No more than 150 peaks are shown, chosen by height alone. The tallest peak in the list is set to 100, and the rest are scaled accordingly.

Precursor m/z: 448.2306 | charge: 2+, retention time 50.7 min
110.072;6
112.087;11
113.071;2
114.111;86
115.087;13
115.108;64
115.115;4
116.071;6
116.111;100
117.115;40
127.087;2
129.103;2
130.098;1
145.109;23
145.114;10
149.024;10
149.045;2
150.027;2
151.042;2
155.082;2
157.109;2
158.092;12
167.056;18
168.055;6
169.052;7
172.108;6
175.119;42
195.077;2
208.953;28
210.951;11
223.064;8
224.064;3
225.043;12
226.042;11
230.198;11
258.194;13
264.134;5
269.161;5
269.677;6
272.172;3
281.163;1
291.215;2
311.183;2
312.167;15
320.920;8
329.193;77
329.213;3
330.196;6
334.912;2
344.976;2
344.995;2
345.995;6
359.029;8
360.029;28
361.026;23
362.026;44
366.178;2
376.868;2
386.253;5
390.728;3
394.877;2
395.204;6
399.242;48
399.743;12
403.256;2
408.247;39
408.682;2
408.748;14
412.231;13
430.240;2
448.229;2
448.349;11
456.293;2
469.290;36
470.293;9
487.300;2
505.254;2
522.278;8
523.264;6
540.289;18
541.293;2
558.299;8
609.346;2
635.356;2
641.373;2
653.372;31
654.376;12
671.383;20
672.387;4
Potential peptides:
1. [+144.1021]-LT[+79.9663]AGGPR [fairly high, 95%]
Calculated mass: 894.4446 Da | Error: +2.3 ppm | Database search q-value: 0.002 | Protein: E3 ubiquitin-protein ligase AMFR (Amfr, Q9R049) | Organism: Mus musculus | Order taken from the database: T2-G4
Annotation: reporter 116.111, reporter 114.111, y3 329.193, reporter 115.108, p-H3PO4^2 399.242, y1 175.119, reporter 117.115, b4-H3PO4 469.290, tag ion 145.109, y6-H3PO4 540.289, y3-NH3 312.167, b1 258.194, p-H3PO4^2 M+1 399.743, y1-NH3 158.092, imm. R-NH3 112.087, a1 230.198, b4-H3PO4 M+1 470.293, y3 M+1 330.196, reporter 115.115, y2 272.172, y1-H2O 157.109, y3-H2O 311.183, y6-H3PO4 M+1 541.293, p^2 448.229

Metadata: Sample organism: Mus musculus. Experimental condition: material: primary astrocytes; extract: singly phosphorylated peptides; fraction: 2. Protease for the digest: trypsin. Spectrometer: Q Exactive.